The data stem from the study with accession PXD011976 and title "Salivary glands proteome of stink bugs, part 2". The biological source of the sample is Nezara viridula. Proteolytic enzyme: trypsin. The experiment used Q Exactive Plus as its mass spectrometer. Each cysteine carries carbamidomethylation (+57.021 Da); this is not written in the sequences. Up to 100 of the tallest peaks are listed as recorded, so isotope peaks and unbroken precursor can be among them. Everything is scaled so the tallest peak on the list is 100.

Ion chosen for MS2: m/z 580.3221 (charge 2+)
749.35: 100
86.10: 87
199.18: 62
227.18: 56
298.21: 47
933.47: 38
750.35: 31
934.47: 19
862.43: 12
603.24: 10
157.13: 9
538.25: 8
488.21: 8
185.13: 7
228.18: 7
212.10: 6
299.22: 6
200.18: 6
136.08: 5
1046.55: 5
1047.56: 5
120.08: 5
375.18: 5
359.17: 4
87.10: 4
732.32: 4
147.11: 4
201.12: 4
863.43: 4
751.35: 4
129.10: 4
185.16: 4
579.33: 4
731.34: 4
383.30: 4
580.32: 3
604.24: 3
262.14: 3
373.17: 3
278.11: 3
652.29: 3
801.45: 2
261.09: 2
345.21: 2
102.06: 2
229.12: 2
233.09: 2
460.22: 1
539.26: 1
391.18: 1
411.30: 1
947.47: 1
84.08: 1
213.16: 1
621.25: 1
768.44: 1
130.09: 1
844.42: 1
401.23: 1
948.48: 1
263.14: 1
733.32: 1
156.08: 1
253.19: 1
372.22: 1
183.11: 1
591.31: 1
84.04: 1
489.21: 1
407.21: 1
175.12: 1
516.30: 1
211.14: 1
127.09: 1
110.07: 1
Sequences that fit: {"ILAIPNFEDK": "99%"}
Modified residues: none
Molecular formula: C54H86N12O16
Monoisotopic mass: 1158.6285 Da
Precursor mass error: +1.0 ppm
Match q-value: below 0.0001
Measured neutral mass: 1158.630 Da
Order not shown by the fragments: none
Fragment annotation:
84.04 Imm-E-H2O
84.08 Imm-K-NH3
86.10 Imm-L/I
87.10 Imm-L/I isotope
102.06 Imm-E
120.08 Imm-F
129.10 y1-H2O
130.09 y1-NH3
147.11 y1
157.13 int. LA-CO
185.13 int. LA
199.18 a2
200.18 a2 isotope
211.14 int. IP
212.10 int. PN
227.18 b2
228.18 b2 isotope
262.14 y2
263.14 y2 isotope
298.21 b3
299.22 b3 isotope
359.17 int. PNF
373.17 y3-H2O
375.18 y6^2+
383.30 a4
391.18 y3
411.30 b4
538.25 y4
539.26 y4 isotope
580.32 parent^2+
603.24 int. PNFED
604.24 int. PNFED isotope
652.29 y5
731.34 y6-H2O
732.32 y6-NH3
733.32 y6-NH3 isotope
749.35 y6
750.35 y6 isotope
751.35 y6 2nd isotope
844.42 y7-H2O
862.43 y7
933.47 y8
934.47 y8 isotope
1046.55 y9
1047.56 y9 isotope